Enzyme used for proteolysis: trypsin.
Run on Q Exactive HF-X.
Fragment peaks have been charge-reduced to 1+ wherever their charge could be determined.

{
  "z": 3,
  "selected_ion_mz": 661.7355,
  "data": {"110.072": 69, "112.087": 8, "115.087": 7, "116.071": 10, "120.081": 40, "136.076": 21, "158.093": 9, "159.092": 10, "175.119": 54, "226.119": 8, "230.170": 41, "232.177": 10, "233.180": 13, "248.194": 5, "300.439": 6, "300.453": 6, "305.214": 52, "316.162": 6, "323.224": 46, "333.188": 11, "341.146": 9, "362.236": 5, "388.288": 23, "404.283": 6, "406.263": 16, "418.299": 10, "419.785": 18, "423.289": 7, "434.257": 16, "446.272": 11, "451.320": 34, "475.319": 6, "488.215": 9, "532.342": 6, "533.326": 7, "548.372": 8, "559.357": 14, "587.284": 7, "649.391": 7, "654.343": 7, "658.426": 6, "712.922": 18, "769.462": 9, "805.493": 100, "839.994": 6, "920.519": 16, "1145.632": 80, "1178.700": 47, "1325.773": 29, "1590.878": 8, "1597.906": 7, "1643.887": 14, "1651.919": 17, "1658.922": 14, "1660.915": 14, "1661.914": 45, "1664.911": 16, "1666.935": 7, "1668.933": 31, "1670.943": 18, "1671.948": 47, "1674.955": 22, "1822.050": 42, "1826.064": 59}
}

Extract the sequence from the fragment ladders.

Precursor at m/z 661.7355 and 3+, hence neutral mass 1982.185 Da.

The y series is read from the C-terminus and starts from water plus a proton (19.018):
y1 175.119: +156.101 = R
y3 333.188: +158.069 = a gap that fits A + S, or G + T (order open)
y4 446.272: +113.084 = L/I
y5 559.357: +113.085 = L/I
y6 658.426: +99.069 = V
y7 805.493: +147.067 = F
y8 920.519: +115.026 = D
y10 1145.632: +225.113 = a gap that fits P + Q (order open)
Going from the last y ion to the whole peptide (MH+): 837.56 = a gap that fits K(+304.21) + T, after taking off the terminal +304.21 (order open)

b-ion series, N-terminus onward, starting at 1.007 (a proton):
b1 406.263: +405.256 = T with the terminal +304.21
b? 1178.700: +772.437 = residues not identified by this step
b? 1325.773: +147.073 = F

b 406.263 plus y 1145.632 differs from the neutral mass plus two protons by 432.30 = K(+304.21)

The steps fix (+304.21)-TK(+304.21)<gap 225.113>DFVLL<gap 158.069>R, where a mass stands for residues that they leave open. L = Leu or Ile.

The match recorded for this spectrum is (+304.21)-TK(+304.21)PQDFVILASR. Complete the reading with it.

225.113 Da is PQ, whose residues add up to 225.111.
158.069 Da is AS, whose residues add up to 158.069.
The peptide's calculated mass is 1982.181 Da.

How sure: 99%
Ion assignments:
175.12  y1
333.19  y3
446.27  y4
559.36  y5
658.43  y6
805.49  y7
920.52  y8
1145.63  y10
406.26  b1
419.79  b2^2+
532.34  b4^2+
1178.70  b5
1325.77  b6
712.92  b7^2+
769.46  b8^2+
158.09  y1-17
316.16  y3-17
341.15  internal PQD
488.22  internal PQDF
587.28  internal PQDFV
112.09  imm(R-17)
120.08  imm(F)
305.21  tag ion